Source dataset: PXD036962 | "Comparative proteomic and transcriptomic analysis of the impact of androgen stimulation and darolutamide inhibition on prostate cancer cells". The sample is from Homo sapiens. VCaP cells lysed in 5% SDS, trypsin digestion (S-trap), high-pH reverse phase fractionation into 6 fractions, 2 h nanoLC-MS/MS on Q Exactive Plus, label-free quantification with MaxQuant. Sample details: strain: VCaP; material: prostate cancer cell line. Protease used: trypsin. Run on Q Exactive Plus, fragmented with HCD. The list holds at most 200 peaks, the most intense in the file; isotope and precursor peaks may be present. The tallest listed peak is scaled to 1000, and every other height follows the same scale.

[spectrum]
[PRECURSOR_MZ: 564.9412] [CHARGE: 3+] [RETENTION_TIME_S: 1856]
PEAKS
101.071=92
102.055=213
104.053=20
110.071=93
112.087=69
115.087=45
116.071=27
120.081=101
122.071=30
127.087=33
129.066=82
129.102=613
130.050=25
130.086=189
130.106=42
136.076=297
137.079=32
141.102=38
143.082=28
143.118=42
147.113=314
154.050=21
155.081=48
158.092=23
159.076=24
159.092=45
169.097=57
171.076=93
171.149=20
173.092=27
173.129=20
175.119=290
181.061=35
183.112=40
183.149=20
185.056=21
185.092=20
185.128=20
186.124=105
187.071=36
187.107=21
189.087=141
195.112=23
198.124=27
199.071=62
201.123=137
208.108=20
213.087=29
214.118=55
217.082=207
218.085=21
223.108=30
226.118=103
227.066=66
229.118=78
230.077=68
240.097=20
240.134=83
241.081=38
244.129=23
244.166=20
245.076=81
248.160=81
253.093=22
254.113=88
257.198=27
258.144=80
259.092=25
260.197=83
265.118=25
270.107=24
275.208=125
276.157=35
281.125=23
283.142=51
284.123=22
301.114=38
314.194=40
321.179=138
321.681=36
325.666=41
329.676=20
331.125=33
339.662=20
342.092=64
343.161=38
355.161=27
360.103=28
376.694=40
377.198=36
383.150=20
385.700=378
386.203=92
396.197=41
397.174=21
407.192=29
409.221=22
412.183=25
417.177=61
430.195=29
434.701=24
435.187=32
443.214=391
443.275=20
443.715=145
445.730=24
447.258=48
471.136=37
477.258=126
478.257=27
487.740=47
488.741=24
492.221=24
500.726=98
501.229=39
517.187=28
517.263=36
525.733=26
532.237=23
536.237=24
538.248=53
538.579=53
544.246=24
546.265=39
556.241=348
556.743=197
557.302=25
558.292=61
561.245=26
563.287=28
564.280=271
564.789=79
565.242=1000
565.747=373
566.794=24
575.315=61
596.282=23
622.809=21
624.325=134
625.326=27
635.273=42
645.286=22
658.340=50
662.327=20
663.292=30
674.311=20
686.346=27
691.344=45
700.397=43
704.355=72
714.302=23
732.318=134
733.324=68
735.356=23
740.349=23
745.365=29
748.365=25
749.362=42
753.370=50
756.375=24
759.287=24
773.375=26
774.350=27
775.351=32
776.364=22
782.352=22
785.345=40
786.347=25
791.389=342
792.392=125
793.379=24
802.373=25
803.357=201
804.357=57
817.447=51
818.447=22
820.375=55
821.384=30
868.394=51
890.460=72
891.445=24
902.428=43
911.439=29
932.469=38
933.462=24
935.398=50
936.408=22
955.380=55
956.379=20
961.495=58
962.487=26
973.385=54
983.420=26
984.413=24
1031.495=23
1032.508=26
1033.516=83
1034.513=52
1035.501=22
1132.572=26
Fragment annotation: y1 +K = 147.113; y2 +K = 275.208; y4 +GD = 447.258; y5 +Q = 575.315; y6 +E = 704.355; y7 +S = 791.389; y7 2+ = 396.197; y8 +V = 890.460; y8 2+ = 445.730; y9 +A = 961.495; y14 3+ = 517.263; b3 +(fo)-DKY = 435.187; b6 +EPA = 732.318; b7 +A = 803.357; b8 +V = 902.428; y1-H2O = 129.102; y1-NH3 = 130.086; y2-H2O = 257.198; y3-NH3 2+ = 187.107; y5-H2O = 557.302; y5-NH3 = 558.292; y6-H2O = 686.346; y7-H2O = 773.375; b2-H2O = 254.113; b3-H2O = 417.177; b6-H2O = 714.302; b7-H2O = 785.345; a2 = 244.129; a3 = 407.192; int. PAA = 240.134; int. AVS = 258.144; int. QGD = 301.114; Imm-Q = 101.071; Imm-E = 102.055; Imm-Y = 136.076; y1-H2O M+1 = 130.106; Imm-Y M+1 = 137.079; b6 M+1 = 733.324; b7-H2O M+1 = 786.347; y7 M+1 = 792.392; b7 M+1 = 804.357
First choice: (fo)-DKYEPAAVSEQGDKK [80%]
Measured neutral mass: 1691.802 Da